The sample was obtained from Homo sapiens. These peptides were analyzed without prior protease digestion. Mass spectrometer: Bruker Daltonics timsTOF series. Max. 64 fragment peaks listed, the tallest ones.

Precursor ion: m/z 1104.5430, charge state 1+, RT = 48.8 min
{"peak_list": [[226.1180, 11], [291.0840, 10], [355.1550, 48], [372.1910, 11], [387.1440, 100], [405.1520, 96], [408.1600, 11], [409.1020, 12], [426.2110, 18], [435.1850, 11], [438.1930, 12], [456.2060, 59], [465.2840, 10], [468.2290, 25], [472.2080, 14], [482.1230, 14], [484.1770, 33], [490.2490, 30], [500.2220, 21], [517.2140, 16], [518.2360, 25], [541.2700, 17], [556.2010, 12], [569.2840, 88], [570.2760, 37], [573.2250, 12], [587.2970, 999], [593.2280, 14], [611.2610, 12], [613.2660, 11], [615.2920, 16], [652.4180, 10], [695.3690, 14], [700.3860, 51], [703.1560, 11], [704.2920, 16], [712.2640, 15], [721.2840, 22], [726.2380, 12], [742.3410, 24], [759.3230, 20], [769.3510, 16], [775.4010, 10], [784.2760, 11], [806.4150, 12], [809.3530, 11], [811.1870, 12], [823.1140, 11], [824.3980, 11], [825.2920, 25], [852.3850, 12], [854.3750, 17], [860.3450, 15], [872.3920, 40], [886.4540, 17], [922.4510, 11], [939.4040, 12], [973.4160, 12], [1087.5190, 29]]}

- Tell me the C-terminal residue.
  Residue: leucine or isoleucine (L/I).

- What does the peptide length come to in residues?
  Peptide length = 9 residues.

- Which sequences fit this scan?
  MSWIPQETL [high]

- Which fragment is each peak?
  * 226.1180 = internal PQ
* 355.1550 = internal PQE
* 405.1520 = b3
* 456.2060 = internal PQET
* 490.2490 = y4
* 500.2220 = b4-H2O
* 518.2360 = b4
* 569.2840 = y5-H2O
* 570.2760 = y5-NH3
* 587.2970 = y5
* 615.2920 = b5
* 700.3860 = y6
* 854.3750 = b7-H2O
* 872.3920 = b7
* 886.4540 = y7
* 973.4160 = b8
* 1087.5190 = precursor-NH3

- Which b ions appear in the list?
  b3, b4, b5, b7 and b8.

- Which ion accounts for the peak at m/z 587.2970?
  That's y5 at m/z 587.2970, in other words the last 5 residues (PQETL), charge 1+.

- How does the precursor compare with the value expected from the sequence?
  The calculated m/z comes out at 1104.5394, for an error of +3.3 ppm.

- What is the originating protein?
  Translocon-associated protein subunit alpha (SSR1, P43307), residues 253 to 261.